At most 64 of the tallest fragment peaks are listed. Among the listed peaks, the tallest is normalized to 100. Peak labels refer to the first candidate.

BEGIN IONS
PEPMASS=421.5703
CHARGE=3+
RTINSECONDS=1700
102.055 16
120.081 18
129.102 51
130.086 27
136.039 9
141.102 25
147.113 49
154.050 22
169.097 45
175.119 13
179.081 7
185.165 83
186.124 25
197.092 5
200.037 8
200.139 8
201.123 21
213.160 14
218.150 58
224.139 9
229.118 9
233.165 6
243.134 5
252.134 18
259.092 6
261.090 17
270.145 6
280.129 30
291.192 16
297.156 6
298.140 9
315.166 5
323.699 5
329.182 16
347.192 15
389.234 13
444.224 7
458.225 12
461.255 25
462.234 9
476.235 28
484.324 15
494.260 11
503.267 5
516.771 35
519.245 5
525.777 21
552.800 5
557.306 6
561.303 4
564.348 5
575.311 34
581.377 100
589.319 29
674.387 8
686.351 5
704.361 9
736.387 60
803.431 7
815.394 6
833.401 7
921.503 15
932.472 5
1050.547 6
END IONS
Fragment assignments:
102.055  E immonium
120.081  F immonium
129.102  y(1)-H2O
130.086  y(1)-NH3
147.113  y(1)
185.165  a(2)
200.139  y(2)-H2O
201.123  y(2)-NH3
213.160  b(2)
218.150  y(2)
229.118  int. VE
243.134  int. LE
259.092  int. EE
297.156  int. EK[Carbamidomethyl]-H2O
315.166  int. EK[Carbamidomethyl]
329.182  y(3)-H2O
347.192  y(3)
444.224  int. EK[Carbamidomethyl]F-H2O
458.225  y(4)-H2O
461.255  y(7)^2
462.234  int. EK[Carbamidomethyl]F
476.235  y(4)
516.771  y(8)-H2O^2
519.245  int. FLEE
525.777  y(8)^2
561.303  int. VEK[Carbamidomethyl]F
575.311  y(9)^2
589.319  y(5)
674.387  b(5)
736.387  y(6)
921.503  y(7)
1050.547  y(8)
Match: LVEK[Carbamidomethyl]FLEEAK
P(correct): 0.90
Formula: C58H95N13O18; Calculated monoisotopic mass: 1261.6918 Da; Mass error: -2.2 ppm; Backbone bonds with an ion: 9 of 9; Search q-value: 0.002; Precursor neutral mass: 1261.689 Da

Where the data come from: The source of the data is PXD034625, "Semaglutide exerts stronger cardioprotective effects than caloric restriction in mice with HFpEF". The sample under study is from Mus musculus. Sample details: material: blood plasma. Proteins were subjected to digestion with trypsin. Fragmented using HCD.